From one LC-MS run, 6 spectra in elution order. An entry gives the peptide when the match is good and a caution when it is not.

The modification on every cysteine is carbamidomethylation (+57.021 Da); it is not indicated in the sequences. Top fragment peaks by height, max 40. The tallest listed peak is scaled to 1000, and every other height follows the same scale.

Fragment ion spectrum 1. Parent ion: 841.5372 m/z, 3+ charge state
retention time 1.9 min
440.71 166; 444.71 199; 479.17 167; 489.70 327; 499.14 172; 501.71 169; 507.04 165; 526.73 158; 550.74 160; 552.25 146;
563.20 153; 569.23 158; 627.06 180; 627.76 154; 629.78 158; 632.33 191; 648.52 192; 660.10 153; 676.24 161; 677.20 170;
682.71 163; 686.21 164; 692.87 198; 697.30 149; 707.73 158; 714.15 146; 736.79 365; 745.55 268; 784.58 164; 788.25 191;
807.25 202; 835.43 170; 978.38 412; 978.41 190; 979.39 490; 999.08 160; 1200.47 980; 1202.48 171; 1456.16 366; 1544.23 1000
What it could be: none found

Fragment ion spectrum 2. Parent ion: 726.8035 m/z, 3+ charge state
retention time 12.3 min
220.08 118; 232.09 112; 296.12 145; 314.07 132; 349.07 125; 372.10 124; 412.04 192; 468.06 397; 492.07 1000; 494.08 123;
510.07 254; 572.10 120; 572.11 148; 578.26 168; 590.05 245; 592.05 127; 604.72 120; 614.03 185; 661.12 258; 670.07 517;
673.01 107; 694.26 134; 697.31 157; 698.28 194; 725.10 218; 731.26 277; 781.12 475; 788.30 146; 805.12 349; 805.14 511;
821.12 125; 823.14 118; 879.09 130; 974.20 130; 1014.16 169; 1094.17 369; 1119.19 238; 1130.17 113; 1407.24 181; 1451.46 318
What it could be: no peptide assigned

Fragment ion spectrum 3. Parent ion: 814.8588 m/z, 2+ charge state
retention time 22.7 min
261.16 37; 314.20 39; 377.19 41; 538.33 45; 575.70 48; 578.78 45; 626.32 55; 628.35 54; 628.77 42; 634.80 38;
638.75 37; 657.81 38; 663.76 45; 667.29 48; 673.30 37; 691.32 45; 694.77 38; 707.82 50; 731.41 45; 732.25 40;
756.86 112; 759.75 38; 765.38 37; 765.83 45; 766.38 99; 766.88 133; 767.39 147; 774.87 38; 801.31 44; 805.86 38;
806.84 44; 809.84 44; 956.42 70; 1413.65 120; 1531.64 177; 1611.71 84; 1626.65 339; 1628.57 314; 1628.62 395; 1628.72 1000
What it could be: no peptide assigned

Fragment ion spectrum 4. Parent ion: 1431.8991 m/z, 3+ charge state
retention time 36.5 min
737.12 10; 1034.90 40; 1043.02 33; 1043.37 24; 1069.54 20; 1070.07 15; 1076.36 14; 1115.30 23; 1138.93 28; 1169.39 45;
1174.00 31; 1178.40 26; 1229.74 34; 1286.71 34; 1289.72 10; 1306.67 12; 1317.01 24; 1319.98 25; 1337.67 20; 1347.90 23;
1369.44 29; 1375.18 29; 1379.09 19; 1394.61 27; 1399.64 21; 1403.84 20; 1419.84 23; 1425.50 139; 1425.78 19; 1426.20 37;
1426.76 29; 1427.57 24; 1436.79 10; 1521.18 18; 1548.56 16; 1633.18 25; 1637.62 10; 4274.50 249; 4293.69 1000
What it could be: unassigned

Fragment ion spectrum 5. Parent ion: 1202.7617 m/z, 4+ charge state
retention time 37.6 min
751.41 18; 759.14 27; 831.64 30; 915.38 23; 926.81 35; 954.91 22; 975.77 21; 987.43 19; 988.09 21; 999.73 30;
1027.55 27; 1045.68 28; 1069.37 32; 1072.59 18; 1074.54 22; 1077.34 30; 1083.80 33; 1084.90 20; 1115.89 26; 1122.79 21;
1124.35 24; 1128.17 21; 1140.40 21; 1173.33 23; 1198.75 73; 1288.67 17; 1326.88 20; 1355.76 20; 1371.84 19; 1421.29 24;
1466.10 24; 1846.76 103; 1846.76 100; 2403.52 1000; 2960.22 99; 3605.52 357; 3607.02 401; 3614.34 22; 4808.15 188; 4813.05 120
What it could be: no confident match

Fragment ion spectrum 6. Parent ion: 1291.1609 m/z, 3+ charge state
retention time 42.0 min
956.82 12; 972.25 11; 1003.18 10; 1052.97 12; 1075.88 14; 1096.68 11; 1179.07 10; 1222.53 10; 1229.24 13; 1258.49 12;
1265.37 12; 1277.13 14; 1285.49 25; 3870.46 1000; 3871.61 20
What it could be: unassigned

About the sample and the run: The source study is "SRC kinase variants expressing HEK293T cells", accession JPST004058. The analysed material came from Homo sapiens. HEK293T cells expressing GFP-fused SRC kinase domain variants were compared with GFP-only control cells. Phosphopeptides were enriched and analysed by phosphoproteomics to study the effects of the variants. Sample conditions: strain: HEK293T; material: cell lysate; extract: TiO2 phosphopeptide enrichment. Cleaved with trypsin.